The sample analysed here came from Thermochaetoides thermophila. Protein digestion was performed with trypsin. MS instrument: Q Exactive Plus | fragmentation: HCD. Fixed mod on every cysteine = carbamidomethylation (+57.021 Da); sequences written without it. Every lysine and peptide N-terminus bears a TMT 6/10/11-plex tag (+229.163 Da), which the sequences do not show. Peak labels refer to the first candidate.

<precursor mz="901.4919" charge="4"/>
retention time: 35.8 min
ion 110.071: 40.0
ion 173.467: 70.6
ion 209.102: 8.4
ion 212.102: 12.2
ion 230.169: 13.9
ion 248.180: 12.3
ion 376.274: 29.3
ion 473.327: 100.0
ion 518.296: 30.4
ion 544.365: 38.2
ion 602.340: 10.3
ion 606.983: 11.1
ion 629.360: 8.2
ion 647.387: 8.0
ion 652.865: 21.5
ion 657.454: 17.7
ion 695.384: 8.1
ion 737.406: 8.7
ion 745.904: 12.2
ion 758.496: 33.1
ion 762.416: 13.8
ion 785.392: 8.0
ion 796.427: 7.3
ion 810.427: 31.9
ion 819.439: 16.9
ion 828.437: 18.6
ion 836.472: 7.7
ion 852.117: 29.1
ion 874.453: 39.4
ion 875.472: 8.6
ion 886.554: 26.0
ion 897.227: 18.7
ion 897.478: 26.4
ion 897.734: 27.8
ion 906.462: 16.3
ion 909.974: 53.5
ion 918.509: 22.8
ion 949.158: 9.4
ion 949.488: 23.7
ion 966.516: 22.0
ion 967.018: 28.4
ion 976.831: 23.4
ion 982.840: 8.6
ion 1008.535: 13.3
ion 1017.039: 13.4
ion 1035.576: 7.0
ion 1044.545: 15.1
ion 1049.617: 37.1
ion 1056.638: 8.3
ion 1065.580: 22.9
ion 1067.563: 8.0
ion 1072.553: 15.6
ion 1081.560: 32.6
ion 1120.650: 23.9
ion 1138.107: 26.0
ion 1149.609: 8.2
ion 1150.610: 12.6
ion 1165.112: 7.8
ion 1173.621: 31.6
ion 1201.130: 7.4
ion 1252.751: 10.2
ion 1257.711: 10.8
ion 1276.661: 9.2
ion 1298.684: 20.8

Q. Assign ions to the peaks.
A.
- 376.274: y1 +K
- 473.327: y2 +P
- 544.365: y3 +A
- 657.454: y4 +L
- 758.496: y5 +T
- 886.554: y6 +Q
- 1049.617: y7 +Y
- 1120.650: y8 +A
- 1257.711: y9 +H
- 629.360: y9++
- 836.472: y13++
- 1035.576: b5
- 518.296: b5++
- 602.340: b7++ +PA
- 652.865: b8++ +T
- 745.904: b9++ +W
- 810.427: b10++ +E
- 874.453: b11++ +Q
- 909.974: b12++ +A
- 966.516: b13++ +L
- 1017.039: b14++ +T
- 1081.560: b15++ +E
- 1138.107: b16++ +I
- 1173.621: b17++ +A
- 828.437: b18+++ +H
- 852.117: b19+++ +A
- 906.462: b20+++ +Y
- 949.158: b21+++ +Q
- 982.840: b22+++ +T
- 1072.553: b15-H2O++
- 1165.112: b17-NH3++
- 897.227: prec-NH3++++
- 209.102: int(AH)
- 110.071: H immonium
- 230.169: tag ion
- 897.478: prec-NH3++++ 13C
- 897.734: prec-NH3++++ 13C2
- 949.488: b21+++ 13C
- 967.018: b13++ 13C

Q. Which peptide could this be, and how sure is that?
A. DGKFEPATWEQALTEIAHAYQTLAPK, probability 99%

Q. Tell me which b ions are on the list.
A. b5, b7, b8, b9, b10, b11, b12, b13, b14, b15, b16, b17, b18, b19, b20, b21 and b22.

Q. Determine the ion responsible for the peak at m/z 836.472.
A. The ion at m/z 836.472 is y13++, corresponding to the last 13 residues (TEIAHAYQTLAPK), charge 2+.

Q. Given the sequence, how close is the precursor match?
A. The theoretical value, m/z 901.4920, yields a relative error of -0.1 ppm.

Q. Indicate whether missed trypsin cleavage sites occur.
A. n = 1; after K3.